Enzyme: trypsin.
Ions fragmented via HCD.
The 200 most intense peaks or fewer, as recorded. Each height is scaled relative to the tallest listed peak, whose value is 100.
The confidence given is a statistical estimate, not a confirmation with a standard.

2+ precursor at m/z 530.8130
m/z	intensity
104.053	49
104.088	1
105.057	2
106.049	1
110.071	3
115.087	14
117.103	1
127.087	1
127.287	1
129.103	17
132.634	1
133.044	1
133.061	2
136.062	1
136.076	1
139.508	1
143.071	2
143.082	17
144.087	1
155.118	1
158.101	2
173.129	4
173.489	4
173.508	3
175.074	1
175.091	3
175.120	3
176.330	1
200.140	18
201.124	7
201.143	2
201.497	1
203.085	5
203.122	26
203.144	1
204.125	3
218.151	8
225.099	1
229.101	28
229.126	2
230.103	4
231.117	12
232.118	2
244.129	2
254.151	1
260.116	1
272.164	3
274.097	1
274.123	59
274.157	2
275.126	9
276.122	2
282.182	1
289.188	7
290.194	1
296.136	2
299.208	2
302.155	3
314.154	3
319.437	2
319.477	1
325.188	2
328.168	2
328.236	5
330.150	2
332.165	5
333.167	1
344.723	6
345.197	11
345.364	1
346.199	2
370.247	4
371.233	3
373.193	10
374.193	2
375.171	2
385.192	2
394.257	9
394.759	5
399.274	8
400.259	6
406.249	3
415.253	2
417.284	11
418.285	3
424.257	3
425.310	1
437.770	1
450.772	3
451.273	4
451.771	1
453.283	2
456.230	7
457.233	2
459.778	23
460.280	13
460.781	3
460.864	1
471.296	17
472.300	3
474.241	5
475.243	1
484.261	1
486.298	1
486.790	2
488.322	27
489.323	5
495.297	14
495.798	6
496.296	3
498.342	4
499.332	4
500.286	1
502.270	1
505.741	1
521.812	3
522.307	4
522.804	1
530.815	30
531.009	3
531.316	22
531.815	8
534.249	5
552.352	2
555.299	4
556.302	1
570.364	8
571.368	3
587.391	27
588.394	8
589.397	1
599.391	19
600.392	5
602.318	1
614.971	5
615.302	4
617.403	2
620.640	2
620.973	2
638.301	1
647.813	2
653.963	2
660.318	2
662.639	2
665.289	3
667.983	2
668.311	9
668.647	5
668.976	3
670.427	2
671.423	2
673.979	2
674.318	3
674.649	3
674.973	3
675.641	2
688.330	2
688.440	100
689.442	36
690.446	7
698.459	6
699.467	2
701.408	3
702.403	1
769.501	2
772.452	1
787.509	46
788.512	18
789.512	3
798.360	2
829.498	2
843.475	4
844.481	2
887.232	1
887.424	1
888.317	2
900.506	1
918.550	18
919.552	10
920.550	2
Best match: AAMVTVAKAKA
Match confidence: 0.99
Runners-up: none
Chemical formula: C46H85N13O13S
Theoretical neutral mass: 1059.6111 Da
Matched intensity: 76%
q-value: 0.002
Order taken from the database: K10-A11
Ion assignments:
m/z 688.440: y7
m/z 274.123: b3
m/z 104.053: imm. M
m/z 787.509: y8
m/z 689.442: y7 iso1
m/z 530.815: precursor²⁺
m/z 488.322: y5
m/z 587.391: y6
m/z 203.122: int. MV-CO
m/z 459.778: y9²⁺
m/z 531.316: precursor²⁺ iso1
m/z 918.550: y9
m/z 200.140: y2-H2O
m/z 788.512: y8 iso1
m/z 143.082: b2
m/z 471.296: y5-NH3
m/z 115.087: a2
m/z 495.297: y10²⁺
m/z 460.280: y9²⁺ iso1
m/z 231.117: int. MV
m/z 417.284: y4
m/z 345.197: a4
m/z 373.193: b4
m/z 919.552: y9 iso1
m/z 394.257: y8²⁺
m/z 275.126: b3 iso1
m/z 218.151: y2
m/z 399.274: y4-H2O
m/z 588.394: y6 iso1
m/z 531.815: precursor²⁺ iso2
m/z 570.364: y6-NH3
m/z 456.230: b5-H2O
m/z 289.188: y3
m/z 201.124: y2-NH3
m/z 690.446: y7 iso2
m/z 495.798: y10²⁺ iso1
m/z 400.259: y4-NH3
m/z 344.723: y7²⁺
m/z 203.085: int. AM
m/z 332.165: int. MVT
m/z 394.759: y8²⁺ iso1
m/z 474.241: b5
m/z 328.236: int. KAK
m/z 489.323: y5 iso1
m/z 843.475: b9
m/z 555.299: b6-H2O
m/z 522.307: precursor-NH3²⁺
m/z 451.273: y9-H2O²⁺ iso1
m/z 370.247: int. VAKA
m/z 371.233: int. VTVA
m/z 302.155: int. AMV
m/z 450.772: y9-H2O²⁺
m/z 571.368: y6-NH3 iso1
m/z 472.300: y5-NH3 iso1
m/z 460.781: y9²⁺ iso2
m/z 175.091: int. AM-CO
m/z 418.285: y4 iso1
m/z 272.164: y3-NH3
m/z 789.512: y8 iso2
m/z 204.125: int. MV-CO iso1
m/z 521.812: precursor-H2O²⁺
m/z 314.154: int. MVT-H2O
m/z 496.296: y10²⁺ iso2
m/z 769.501: y8-H2O
m/z 844.481: b9 iso1
m/z 299.208: int. VAK
m/z 346.199: a4 iso1
m/z 105.057: imm. M iso1
m/z 374.193: b4 iso1
m/z 670.427: y7-H2O
m/z 457.233: b5-H2O iso1
m/z 201.143: y2-H2O iso1
m/z 920.550: y9 iso2
m/z 232.118: int. MV iso1
m/z 589.397: y6 iso2
m/z 522.804: precursor-NH3²⁺ iso1
m/z 333.167: int. MVT iso1
m/z 556.302: b6-H2O iso1
m/z 475.243: b5 iso1
m/z 144.087: b2 iso1
m/z 290.194: y3 iso1
m/z 451.771: y9-H2O²⁺ iso2